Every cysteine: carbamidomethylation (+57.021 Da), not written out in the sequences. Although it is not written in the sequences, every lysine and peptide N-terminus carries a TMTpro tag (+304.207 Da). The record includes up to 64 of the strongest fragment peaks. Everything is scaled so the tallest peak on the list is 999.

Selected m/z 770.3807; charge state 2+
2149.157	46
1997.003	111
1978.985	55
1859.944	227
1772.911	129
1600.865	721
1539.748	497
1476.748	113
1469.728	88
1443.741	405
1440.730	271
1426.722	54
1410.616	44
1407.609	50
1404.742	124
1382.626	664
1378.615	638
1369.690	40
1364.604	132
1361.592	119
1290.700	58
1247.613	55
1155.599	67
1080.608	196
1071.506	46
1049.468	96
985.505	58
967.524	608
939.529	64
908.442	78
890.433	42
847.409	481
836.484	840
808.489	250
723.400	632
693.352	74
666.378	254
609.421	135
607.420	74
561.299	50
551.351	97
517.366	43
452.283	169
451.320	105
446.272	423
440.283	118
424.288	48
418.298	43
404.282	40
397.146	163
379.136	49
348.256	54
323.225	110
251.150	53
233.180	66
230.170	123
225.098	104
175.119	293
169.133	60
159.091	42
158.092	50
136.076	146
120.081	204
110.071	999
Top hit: WSDGASYFFR [90%]
Mods: only the fixed ones
Calculated mass: 1538.7479 Da
Error: -0.7 ppm
Matched intensity: 17%
Cleavages seen: 5 of 9
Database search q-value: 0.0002
From protein: Matrix metallopeptidase 17 (Mmp17, D3ZXJ0)
Position in protein: 494-503
Residues whose order the peaks leave open: S2-D3, G4-S6
Peaks accounted for:
1539.748: p
847.409: y7
175.119: y1
120.081: immonium F
136.076: immonium Y
1049.468: y9
908.442: b6
693.352: b3
158.092: y1-17
1071.506: b7
159.091: immonium W
890.433: b6-18

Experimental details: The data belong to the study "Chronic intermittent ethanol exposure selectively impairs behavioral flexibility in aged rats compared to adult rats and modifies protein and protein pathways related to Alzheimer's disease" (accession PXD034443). The analysed material came from Rattus norvegicus. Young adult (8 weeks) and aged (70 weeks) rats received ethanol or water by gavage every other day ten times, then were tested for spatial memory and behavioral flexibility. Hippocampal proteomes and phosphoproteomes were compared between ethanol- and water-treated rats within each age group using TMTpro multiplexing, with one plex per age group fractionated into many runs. Sample conditions: material: hippocampus; time: aged (70 weeks old at start); tmt mix: ethanol gavage and water gavage rats; fraction: 11. Proteolysis: trypsin. Source instrument: Q Exactive HF.